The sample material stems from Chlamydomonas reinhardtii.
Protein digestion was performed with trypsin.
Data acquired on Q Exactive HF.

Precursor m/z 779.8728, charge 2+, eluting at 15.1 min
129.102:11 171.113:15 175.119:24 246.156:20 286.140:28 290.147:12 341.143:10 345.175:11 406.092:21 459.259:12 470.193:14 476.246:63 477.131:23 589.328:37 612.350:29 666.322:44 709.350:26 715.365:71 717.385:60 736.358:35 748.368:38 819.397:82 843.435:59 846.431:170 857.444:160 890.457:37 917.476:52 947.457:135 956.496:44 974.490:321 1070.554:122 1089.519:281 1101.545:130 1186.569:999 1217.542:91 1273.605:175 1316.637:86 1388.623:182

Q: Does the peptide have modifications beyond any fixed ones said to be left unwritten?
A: The answer is no.

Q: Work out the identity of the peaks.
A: b2 (171.113); y1 (175.119); b3 (286.140); y2 (290.147); PDGA internal (341.143); y4 (476.246); y5 (589.328); y6 (717.385); y7 (846.431); y8 (917.476); y9 (974.490); y10 (1089.519); y11 (1186.569); y12 (1273.605); y13 (1388.623)

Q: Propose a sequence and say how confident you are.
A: VADSPDGAEQISVDR
Certainty: 99%
Other candidates: none

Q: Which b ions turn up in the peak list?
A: b2 and b3.